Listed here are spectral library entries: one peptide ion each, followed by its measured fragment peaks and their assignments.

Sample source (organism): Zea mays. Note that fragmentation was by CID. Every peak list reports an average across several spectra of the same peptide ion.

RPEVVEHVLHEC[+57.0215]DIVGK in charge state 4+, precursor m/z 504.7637
(383.197, 0.43) b3|(387.089, 0.17)|(424.217, 0.24) b7^2+|(446.182, 0.28)|(454.271, 0.29) a4|
(473.748, 0.19) b8^2+|(482.264, 0.59) b4|(486.578, 0.14)|(531.304, 0.15) y5|(534.247, 0.39) b13^3+|
(542.158, 0.34) HEC[+57.0215]D internal|(553.337, 0.19) a5|(563.251, 0.32)|(581.331, 0.48) b5|(584.825, 0.23)|
(594.324, 0.21)|(598.814, 0.17) b10^2+|(649.323, 0.17)|(653.819, 0.13) y11^2+|(663.344, 0.21) b11^2+|
(677.292, 0.72)|(682.380, 0.25) a6|(691.330, 0.25) y6|(692.346, 0.14)|(707.406, 0.16)|
(708.405, 0.26)|(709.347, 0.16)|(710.372, 0.73) b6|(739.341, 0.28)|(771.349, 0.16)|
(800.866, 0.52) b13^2+|(820.375, 0.17) y7|(824.359, 1.00)|(838.400, 0.15)|(839.408, 0.20)|
(847.425, 0.15) b7|(908.518, 0.14)|(946.505, 0.15) b8|(1031.585, 0.14) a9|(1059.582, 0.19) b9
Confidence: 99%

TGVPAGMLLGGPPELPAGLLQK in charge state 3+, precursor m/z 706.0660
(258.138, 0.07) b3|(324.149, 0.06) PPE internal|(357.153, 0.07) PAGM internal|(363.722, 0.10) y7^2+|(388.247, 0.08) y3|
(470.235, 0.10) PAGML internal|(558.352, 0.10) y5|(580.338, 0.05) PAGLLQ internal|(581.836, 0.39) y11^2+|(583.318, 0.21) PAGMLL internal|
(584.276, 0.05)|(614.289, 0.16) b7|(629.390, 0.10) y6|(640.339, 0.07)|(665.359, 0.04)|
(698.360, 0.08)|(708.429, 0.03)|(726.439, 1.00) y7|(727.369, 0.20) b8|(839.522, 0.17) y8|
(840.452, 0.11) b9|(897.473, 0.05) b10|(930.014, 0.14) y19^2+|(936.484, 0.07) b11-18|(954.493, 0.24) b11|
(968.567, 0.07) y9|(1020.505, 0.16)|(1065.618, 0.33) y10|(1162.667, 0.09) y11|(1276.705, 0.08) y13
Confidence: 99%

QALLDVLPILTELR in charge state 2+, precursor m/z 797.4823
(313.179, 0.13) b3|(342.198, 0.05) LLD internal|(409.236, 0.07) b4-17|(518.284, 0.09) y4|(523.278, 0.11) b5-18|
(524.265, 0.20) b5-17|(527.271, 0.07)|(541.290, 0.14) b5|(612.362, 0.07) a6|(623.331, 0.16) b6-17|
(631.367, 0.09) y5|(640.356, 0.29) b6|(698.891, 0.03)|(736.420, 0.09) b7-17|(737.427, 0.09)|
(753.438, 0.13) b7|(787.890, 0.17)|(788.466, 0.49) p-18^2+|(841.502, 1.00) y7|(954.584, 0.48) y8|
(1053.655, 0.18) y9|(1168.680, 0.19) y10|(1281.762, 0.15) y11
Confidence: 99%

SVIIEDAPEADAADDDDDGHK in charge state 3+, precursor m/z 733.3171
(300.185, 0.39) b3|(413.225, 0.09)|(413.267, 0.14) b4|(429.189, 0.15) IEDA internal|(429.224, 0.15)|
(471.237, 0.11) IIED internal|(486.252, 0.10)|(529.696, 0.10) y10^2+|(542.287, 0.15)|(639.319, 0.11) b6-18|
(671.606, 0.16)|(687.267, 0.11)|(735.773, 0.78) y14^2+|(762.787, 0.12) y15-17^2+|(771.294, 0.46) y15^2+|
(771.786, 0.28) y15^2+ iso1|(801.287, 0.07) y7|(828.804, 0.36) y16^2+|(840.880, 0.10)|(841.351, 0.09)|
(852.424, 0.12)|(884.320, 0.24) y17-18^2+|(885.340, 0.19)|(893.326, 1.00) y17^2+|(894.391, 0.10)|
(916.317, 0.29) y8|(917.307, 0.10) y8 iso1|(940.857, 0.10) y18-18^2+|(946.473, 0.08)|(946.967, 0.18)|
(949.867, 0.50) y18^2+|(950.368, 0.70) y18^2+ iso1|(987.354, 0.28) y9|(997.413, 0.09) y19-18^2+|(1006.407, 0.49) y19^2+|
(1007.897, 0.28)|(1058.411, 0.09)|(1059.388, 0.09)|(1173.410, 0.21) y11|(1245.450, 0.10)
Confidence: 99%

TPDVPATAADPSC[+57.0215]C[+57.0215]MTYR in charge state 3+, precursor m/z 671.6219
(258.103, 0.13) AAD internal|(314.138, 0.16) b3|(340.155, 0.12)|(383.129, 0.12)|(385.207, 0.09) a4|
(413.193, 0.35) b4|(414.202, 0.10) b4 iso1|(439.216, 0.15) y3|(528.245, 0.20)|(528.693, 0.24) y8-18^2+|
(537.707, 1.00) y8^2+|(550.795, 0.11)|(554.597, 0.10)|(570.260, 0.11) y4|(581.271, 0.31) b6|
(582.302, 0.09)|(595.214, 0.25) y9^2+|(624.262, 0.12)|(634.620, 0.12)|(636.178, 0.11) PSC[+57.0215]C[+57.0215]M internal|
(664.307, 0.11) b7-18|(665.317, 0.33)|(665.617, 0.09) p-18^3+|(666.276, 0.20) y11^2+|(682.332, 0.26) b7|
(695.329, 0.10)|(730.284, 0.48) y5|(754.351, 0.14)|(763.920, 0.09)|(792.808, 0.18)|
(800.836, 0.09) y14^2+|(806.870, 0.10)|(812.877, 0.09)|(824.398, 0.31) b9|(890.322, 0.34) y6|
(939.424, 0.74) b10|(977.351, 0.37) y7|(1074.404, 0.85) y8|(1076.446, 0.15)|(1079.406, 0.09)
Confidence: 99%